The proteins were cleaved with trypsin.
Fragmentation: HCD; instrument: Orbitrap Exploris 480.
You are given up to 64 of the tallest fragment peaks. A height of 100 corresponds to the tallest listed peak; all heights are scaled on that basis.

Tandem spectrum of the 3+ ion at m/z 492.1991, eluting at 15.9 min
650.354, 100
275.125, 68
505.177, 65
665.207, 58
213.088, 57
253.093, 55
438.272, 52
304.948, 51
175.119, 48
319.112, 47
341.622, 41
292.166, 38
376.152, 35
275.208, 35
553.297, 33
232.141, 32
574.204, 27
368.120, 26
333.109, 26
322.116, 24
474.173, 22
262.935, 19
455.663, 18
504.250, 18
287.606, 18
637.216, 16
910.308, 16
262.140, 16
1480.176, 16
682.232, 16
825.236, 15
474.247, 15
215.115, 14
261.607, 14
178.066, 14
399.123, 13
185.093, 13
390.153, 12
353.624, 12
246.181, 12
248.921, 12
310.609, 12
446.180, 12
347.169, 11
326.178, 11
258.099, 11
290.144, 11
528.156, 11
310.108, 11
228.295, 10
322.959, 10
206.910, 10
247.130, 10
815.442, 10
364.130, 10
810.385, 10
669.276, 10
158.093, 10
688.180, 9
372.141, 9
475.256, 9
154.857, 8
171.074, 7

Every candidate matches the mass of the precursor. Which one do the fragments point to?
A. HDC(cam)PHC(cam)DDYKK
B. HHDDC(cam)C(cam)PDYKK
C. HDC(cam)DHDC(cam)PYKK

B, that is, HHDDC(cam)C(cam)PDYKK.

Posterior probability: 0.99
Peaks accounted for: y2 (275.208) | y3 (438.272) | y4 (553.297) | y5 (650.354) | y6 (810.385) | y10++ (669.276) | b2 (275.125) | b3 (390.153) | b4 (505.177) | b4++ (253.093) | b5 (665.207) | b5++ (333.109) | b6 (825.236) | b3-H2O (372.141) | a2 (247.130) | a5 (637.216) | int HDD (368.120) | int PDY (376.152)